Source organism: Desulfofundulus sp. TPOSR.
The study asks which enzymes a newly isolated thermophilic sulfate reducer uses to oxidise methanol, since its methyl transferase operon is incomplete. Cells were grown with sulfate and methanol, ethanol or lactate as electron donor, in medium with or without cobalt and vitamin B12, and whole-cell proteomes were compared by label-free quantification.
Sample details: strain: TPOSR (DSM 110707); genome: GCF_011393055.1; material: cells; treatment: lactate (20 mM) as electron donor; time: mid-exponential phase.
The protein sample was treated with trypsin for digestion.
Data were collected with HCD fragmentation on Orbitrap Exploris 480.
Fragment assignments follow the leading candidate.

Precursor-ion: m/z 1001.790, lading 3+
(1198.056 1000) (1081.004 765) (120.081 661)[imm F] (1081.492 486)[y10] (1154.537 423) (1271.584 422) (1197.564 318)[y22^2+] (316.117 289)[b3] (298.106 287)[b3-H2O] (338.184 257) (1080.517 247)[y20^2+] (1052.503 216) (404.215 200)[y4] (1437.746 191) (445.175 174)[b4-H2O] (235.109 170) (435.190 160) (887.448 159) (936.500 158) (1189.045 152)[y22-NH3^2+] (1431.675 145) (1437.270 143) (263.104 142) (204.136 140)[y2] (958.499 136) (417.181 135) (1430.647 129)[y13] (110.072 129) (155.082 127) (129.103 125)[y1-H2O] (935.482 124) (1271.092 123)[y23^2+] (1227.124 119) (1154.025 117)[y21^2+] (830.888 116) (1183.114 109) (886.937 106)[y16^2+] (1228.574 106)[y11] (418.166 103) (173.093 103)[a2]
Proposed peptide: EADFFSFGTNDLTQTTFGFSRDDAEGK - fairly confident
Chemical formula: C132H187N33O48
Monoisotopic mass: 3002.3206 Da
Bond coverage: 11 of 26
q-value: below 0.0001
Residues whose order the peaks leave open: E1-D3, G8-D11, L12-Q14, G18-D23, A24-E25, G26-K27